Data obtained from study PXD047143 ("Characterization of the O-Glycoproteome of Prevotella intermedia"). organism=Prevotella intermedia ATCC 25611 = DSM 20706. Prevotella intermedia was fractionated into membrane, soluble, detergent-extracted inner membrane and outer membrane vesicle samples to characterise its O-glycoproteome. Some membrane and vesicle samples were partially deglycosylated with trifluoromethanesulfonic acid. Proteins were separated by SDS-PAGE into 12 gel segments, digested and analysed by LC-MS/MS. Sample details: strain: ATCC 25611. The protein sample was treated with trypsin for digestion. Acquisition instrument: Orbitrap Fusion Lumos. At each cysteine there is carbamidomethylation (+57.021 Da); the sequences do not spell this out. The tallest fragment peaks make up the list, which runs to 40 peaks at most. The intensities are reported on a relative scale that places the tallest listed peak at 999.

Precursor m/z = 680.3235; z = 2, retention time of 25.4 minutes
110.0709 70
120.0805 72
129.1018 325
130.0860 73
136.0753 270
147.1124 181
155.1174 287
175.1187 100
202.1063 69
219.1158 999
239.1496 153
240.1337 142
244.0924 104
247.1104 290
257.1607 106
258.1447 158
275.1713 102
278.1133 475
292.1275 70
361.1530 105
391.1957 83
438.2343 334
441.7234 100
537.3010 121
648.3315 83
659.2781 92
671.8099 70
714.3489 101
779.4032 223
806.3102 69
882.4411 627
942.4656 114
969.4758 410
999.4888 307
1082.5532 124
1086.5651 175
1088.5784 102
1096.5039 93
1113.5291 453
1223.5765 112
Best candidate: M[+15.9949]VNGYNQVYQK
Estimated probability: 99%
Formula: C59H90N16O19S; Theoretical neutral mass: 1358.6289 Da; Mass error: +2.6 ppm; Explained intensity: 57%; Cleavages seen: 8 of 10; Precursor neutral mass: 1358.632 Da; Residues the ladder does not order: M1-V2, N6-Q7
Ions assigned: y1 +K = 147.1124, y2 +Q = 275.1713, y3 +Y = 438.2343, y4 +V = 537.3010, y6 +NQ = 779.4032, y7 +Y = 942.4656, y8 +G = 999.4888, y9 +N = 1113.5291, b2 +M[+15.9949]V = 247.1104, b3 +N = 361.1530, y1-H2O = 129.1018, y1-NH3 = 130.0860, y2-H2O = 257.1607, y2-NH3 = 258.1447, y5-NH3 = 648.3315, y9-NH3 = 1096.5039, b7-NH3 = 806.3102, a2 = 219.1158, precursor-NH3 2+ = 671.8099, internal-YQ = 292.1275, Y immonium = 136.0753
Likely also present: YNISPATATEHR [z=2] - y1 = 175.1187, b2 = 278.1133, b3 = 391.1957, y6 = 714.3489, y8 = 882.4411, y9 = 969.4758, y10 = 1082.5532